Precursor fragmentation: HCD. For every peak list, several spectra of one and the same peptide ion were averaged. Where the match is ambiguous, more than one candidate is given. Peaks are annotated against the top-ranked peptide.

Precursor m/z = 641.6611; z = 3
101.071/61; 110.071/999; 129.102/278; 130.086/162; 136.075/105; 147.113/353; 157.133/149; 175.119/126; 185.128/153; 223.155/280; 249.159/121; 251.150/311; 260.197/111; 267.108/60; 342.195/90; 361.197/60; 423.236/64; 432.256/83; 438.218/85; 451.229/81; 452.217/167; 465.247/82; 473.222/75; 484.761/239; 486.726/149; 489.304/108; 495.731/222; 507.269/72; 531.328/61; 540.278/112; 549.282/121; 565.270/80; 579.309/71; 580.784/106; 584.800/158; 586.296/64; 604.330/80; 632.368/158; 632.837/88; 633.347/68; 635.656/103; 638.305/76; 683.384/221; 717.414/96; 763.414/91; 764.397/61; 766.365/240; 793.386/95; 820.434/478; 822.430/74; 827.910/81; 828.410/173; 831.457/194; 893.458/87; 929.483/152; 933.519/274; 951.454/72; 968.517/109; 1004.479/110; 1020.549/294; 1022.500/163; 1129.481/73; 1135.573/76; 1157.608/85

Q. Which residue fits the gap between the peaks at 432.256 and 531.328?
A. The observed gap, 99.072, agrees with the residue mass of valine (V), 99.068.

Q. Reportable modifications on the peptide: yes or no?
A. Nope.

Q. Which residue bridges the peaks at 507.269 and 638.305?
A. It works out to 131.036, which fits methionine (M) (residue mass 131.040).

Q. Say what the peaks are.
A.
175.119: y1
432.256: y4
531.328: y5
632.368: y6
763.414: y7
820.434: y8
933.519: y9
1020.549: y10
1157.608: y11
579.309: y11++
893.458: y16++
251.150: b2
507.269: b4
638.305: b5
766.365: b6
452.217: b7++
495.731: b8++
580.784: b10++
827.910: y15-H2O++
828.410: y15-NH3++
361.197: b3-H2O
486.726: b8-H2O++
223.155: a2
635.656: p-H2O+++
101.071: immonium Q
110.071: immonium H

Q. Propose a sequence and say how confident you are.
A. {"HLQQMQHSLGMTVGTVR": "99%"}

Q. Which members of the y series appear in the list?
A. y1, y4, y5, y6, y7, y8, y9, y10, y11 and y16.